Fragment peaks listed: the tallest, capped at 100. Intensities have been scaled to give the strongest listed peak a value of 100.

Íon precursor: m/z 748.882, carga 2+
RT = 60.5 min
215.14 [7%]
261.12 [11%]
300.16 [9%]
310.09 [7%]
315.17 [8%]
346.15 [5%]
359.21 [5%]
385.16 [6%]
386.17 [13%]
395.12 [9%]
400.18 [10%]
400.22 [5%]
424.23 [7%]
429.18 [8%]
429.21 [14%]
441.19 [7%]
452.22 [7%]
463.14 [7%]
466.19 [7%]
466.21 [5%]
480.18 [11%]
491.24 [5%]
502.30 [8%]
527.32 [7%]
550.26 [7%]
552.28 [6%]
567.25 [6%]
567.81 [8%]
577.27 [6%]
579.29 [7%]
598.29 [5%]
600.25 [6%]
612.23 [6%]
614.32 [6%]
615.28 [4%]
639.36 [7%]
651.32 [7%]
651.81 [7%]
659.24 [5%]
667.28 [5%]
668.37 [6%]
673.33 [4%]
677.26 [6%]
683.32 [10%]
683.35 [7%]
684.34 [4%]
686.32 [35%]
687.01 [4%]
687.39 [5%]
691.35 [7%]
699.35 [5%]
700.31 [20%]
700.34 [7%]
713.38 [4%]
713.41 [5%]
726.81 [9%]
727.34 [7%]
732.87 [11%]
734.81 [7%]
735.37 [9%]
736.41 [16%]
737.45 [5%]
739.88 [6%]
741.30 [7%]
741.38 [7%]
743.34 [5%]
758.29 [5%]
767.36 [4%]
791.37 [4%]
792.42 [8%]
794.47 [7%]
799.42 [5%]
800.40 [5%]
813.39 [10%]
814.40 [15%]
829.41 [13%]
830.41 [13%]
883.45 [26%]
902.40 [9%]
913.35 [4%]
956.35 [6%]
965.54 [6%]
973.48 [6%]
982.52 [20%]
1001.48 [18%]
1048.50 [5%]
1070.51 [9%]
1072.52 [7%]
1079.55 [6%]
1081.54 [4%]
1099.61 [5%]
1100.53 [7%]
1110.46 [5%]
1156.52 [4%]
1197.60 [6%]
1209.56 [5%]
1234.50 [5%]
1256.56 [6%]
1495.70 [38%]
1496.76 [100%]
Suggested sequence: DALTNVM(+15.99)PHVEVR
Match confidence: good, 90%
Modifications: oxidation on M7 | Elemental formula: C63H105N19O21S | Explained intensity: 24% | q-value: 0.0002 | Protein's organism: Flavobacterium johnsoniae | Stretches of unproven order: D1-L3, T4-N5, V10-R13
Assigned peaks: [(300.16, "b(3)"), (502.30, "y(4)"), (614.32, "b(6)"), (639.36, "y(5)"), (736.41, "y(6)"), (739.88, "prec-H2O^2+"), (743.34, "b(7)-H2O"), (883.45, "y(7)"), (982.52, "y(8)"), (1079.55, "y(9)-NH3"), (1197.60, "y(10)"), (1496.76, "prec")]

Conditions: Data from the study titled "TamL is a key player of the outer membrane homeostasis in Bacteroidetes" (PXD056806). Sample from Flavobacterium johnsoniae. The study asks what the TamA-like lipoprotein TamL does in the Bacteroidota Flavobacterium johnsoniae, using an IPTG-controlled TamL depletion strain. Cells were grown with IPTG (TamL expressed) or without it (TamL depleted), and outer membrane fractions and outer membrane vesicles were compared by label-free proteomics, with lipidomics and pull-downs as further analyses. Sample conditions: medium: CYE medium. Digestion protease: trypsin. Which instrument? timsTOF Pro.